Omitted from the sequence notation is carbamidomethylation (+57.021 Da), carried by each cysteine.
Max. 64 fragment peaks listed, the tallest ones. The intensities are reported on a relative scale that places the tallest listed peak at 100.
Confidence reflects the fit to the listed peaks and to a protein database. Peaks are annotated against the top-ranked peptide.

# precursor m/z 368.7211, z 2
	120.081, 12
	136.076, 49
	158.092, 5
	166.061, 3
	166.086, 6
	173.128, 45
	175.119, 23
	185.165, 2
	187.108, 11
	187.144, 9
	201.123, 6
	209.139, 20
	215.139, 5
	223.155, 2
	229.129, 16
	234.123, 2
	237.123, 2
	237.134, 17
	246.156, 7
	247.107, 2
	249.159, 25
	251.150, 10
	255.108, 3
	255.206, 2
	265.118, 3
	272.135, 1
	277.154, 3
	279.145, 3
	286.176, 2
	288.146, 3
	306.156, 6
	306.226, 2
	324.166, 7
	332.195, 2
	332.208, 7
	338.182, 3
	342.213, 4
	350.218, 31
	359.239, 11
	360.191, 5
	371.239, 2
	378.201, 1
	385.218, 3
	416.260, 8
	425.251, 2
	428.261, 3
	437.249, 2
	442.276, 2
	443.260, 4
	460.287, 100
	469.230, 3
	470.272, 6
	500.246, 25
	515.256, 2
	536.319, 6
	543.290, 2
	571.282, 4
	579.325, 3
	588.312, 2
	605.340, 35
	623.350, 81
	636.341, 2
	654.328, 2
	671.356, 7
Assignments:
- y2 +PA, 187.108
- y3 +H, 324.166
- y4 +I, 437.249
- y5 +V, 536.319
- b2 +SL, 201.123
- y3-H2O, 306.156
- a2, 173.128
Sequence: SLVIHPA
P(correct): 45%
Not ruled out: LSVIHPA [10%]; another sequence or form [45%]
These differ by one swap of neighbours.
Precursor neutral mass: 735.428 Da

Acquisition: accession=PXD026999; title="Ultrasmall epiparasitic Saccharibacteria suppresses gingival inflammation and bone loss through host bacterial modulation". Taxon: Schaalia odontolytica. Experimental condition: material: cell wall; medium: brain heart infusion (BHI) broth; time: 24 h growth; extract: mutanolysin-released cell wall proteins. Proteolysis was carried out with trypsin. Run on Orbitrap Fusion.